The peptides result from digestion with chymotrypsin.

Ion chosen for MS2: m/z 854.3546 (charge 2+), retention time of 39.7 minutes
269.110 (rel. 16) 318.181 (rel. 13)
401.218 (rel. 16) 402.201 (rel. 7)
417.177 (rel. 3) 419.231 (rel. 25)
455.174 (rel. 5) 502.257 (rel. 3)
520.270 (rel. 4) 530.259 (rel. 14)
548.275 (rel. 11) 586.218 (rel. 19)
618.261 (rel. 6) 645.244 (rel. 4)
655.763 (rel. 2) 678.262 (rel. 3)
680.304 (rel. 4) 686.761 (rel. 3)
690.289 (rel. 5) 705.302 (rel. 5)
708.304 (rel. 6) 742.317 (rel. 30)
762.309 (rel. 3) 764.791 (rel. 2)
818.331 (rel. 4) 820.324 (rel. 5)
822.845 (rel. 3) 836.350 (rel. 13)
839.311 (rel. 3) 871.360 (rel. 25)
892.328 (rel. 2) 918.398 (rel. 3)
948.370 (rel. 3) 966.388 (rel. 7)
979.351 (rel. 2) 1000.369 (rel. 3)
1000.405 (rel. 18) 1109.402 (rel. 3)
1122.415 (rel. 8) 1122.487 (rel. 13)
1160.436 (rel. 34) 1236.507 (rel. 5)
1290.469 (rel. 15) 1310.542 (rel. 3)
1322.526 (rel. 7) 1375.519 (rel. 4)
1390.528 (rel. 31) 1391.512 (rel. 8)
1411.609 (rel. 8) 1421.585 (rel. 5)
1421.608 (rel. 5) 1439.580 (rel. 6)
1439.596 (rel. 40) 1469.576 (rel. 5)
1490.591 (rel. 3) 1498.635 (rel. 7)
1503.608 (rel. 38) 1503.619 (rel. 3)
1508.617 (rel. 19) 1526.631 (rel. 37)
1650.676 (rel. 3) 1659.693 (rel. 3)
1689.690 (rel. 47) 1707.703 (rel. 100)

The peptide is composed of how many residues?
14 residues long.

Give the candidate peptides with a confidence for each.
1) GFLTEC[Carbamidomethyl]EERMGESY, probability 0.99

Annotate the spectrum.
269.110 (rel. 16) [y2] 318.181 (rel. 13) [b3]
401.218 (rel. 16) [b4-H2O] 402.201 (rel. 7) [?]
417.177 (rel. 3) [?] 419.231 (rel. 25) [b4]
455.174 (rel. 5) [y4] 502.257 (rel. 3) [?]
520.270 (rel. 4) [?] 530.259 (rel. 14) [b5-H2O]
548.275 (rel. 11) [b5] 586.218 (rel. 19) [y5]
618.261 (rel. 6) [b10-H2O 2+] 645.244 (rel. 4) [y10 2+]
655.763 (rel. 2) [?] 678.262 (rel. 3) [?]
680.304 (rel. 4) [a6] 686.761 (rel. 3) [y11-H2O 2+]
690.289 (rel. 5) [b6-H2O] 705.302 (rel. 5) [?]
708.304 (rel. 6) [b6] 742.317 (rel. 30) [y6]
762.309 (rel. 3) [?] 764.791 (rel. 2) [?]
818.331 (rel. 4) [?] 820.324 (rel. 5) [?]
822.845 (rel. 3) [?] 836.350 (rel. 13) [?]
839.311 (rel. 3) [?] 871.360 (rel. 25) [y7]
892.328 (rel. 2) [?] 918.398 (rel. 3) [?]
948.370 (rel. 3) [b8-H2O] 966.388 (rel. 7) [b8]
979.351 (rel. 2) [?] 1000.369 (rel. 3) [?]
1000.405 (rel. 18) [y8] 1109.402 (rel. 3) [?]
1122.415 (rel. 8) [?] 1122.487 (rel. 13) [b9]
1160.436 (rel. 34) [y9] 1236.507 (rel. 5) [b10-NH3]
1290.469 (rel. 15) [?] 1310.542 (rel. 3) [b11]
1322.526 (rel. 7) [?] 1375.519 (rel. 4) [?]
1390.528 (rel. 31) [y11] 1391.512 (rel. 8) [?]
1411.609 (rel. 8) [?] 1421.585 (rel. 5) [b12-H2O]
1421.608 (rel. 5) [?] 1439.580 (rel. 6) [?]
1439.596 (rel. 40) [b12] 1469.576 (rel. 5) [?]
1490.591 (rel. 3) [?] 1498.635 (rel. 7) [a13]
1503.608 (rel. 38) [y12] 1503.619 (rel. 3) [?]
1508.617 (rel. 19) [b13-H2O] 1526.631 (rel. 37) [b13]
1650.676 (rel. 3) [y13] 1659.693 (rel. 3) [?]
1689.690 (rel. 47) [?] 1707.703 (rel. 100) [parent]

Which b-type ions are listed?
b3, b4, b5, b6, b8, b9, b11, b12 and b13.